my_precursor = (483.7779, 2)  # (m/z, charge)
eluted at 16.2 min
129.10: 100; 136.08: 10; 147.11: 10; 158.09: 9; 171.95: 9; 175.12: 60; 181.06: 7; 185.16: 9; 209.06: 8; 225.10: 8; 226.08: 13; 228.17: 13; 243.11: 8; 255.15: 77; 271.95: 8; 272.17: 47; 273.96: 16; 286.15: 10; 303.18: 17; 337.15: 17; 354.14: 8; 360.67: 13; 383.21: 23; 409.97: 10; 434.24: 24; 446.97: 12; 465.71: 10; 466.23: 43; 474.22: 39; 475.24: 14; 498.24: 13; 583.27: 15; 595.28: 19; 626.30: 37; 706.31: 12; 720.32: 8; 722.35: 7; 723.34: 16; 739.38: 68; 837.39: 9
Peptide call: VKIQDAHR
Confidence: very strong
Not ruled out: none found
Modifications: none
Elemental formula: C41H71N15O12
Calculated mass: 965.5407 Da
Mass error: +0.6 ppm
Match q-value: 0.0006
Organism: Homo sapiens
Precursor neutral mass: 965.541 Da
Annotation:
175.12 y1+
383.21 y3+
498.24 y4+
626.30 y5+
739.38 y6+
434.24 y7++
228.17 b2+
158.09 y1-NH3+

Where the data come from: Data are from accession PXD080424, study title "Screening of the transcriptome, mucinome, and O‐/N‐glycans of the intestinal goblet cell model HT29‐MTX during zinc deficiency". Sample source (organism): Homo sapiens. Digestion of the proteins employed trypsin. Note that the data were acquired on Orbitrap Eclipse with HCD fragmentation.